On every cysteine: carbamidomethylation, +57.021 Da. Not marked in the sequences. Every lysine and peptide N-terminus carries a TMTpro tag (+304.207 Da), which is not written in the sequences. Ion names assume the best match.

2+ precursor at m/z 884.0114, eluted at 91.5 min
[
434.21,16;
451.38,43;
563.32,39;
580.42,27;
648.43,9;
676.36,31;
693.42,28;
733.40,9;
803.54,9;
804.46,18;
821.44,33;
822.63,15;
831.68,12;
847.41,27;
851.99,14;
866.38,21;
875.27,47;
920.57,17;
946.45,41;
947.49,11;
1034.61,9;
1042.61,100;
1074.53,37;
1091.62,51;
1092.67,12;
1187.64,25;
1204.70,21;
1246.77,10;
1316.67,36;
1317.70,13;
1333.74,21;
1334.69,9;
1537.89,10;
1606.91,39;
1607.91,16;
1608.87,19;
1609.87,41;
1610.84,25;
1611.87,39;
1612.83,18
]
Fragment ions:
  434.21 b(1)
  451.38 y(1)
  563.32 b(2)
  580.42 y(2)
  648.43 a(3)
  676.36 b(3)
  693.42 y(3)
  733.40 b(4)
  803.54 y(4)-H2O
  804.46 y(4)-NH3
  821.44 y(4)
  822.63 y(4)+i
  847.41 b(5)
  875.27 parent-H2O^2
  920.57 y(5)
  946.45 b(6)
  947.49 b(6)+i
  1034.61 y(6)
  1074.53 b(7)
  1091.62 y(7)
  1092.67 y(7)+i
  1187.64 b(8)
  1204.70 y(8)
  1316.67 b(9)
  1317.70 b(9)+i
  1333.74 y(9)
  1334.69 y(9)+i
Best candidate: EEIGNVQLEK
Estimated confidence: 0.99
Alternative assignments: none
Calculated mass: 1766.0071 Da; Mass error: +0.6 ppm; Matched intensity: 64%; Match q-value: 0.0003; Protein: Kinectin (KTN1, Q86UP2); Location: 843-852; Order not fixed by the main ion series: none

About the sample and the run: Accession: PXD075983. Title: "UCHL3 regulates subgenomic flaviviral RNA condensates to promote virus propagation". In terms of species, the sample is from Homo sapiens. Experimental condition: strain: HEK293; material: streptavidin pulldown of cell lysate; extract: biotinylated proteins (BASU proximity labelling, streptavidin enrichment); mixed conditions: ZIKV sfRNA-BoxB or control RNA motif, Zika virus or mock infection. Protease for the digest: trypsin. Peptides were fragmented with CID and the spectra were recorded on Q Exactive HF. Fragment tolerance: 0.5 m/z.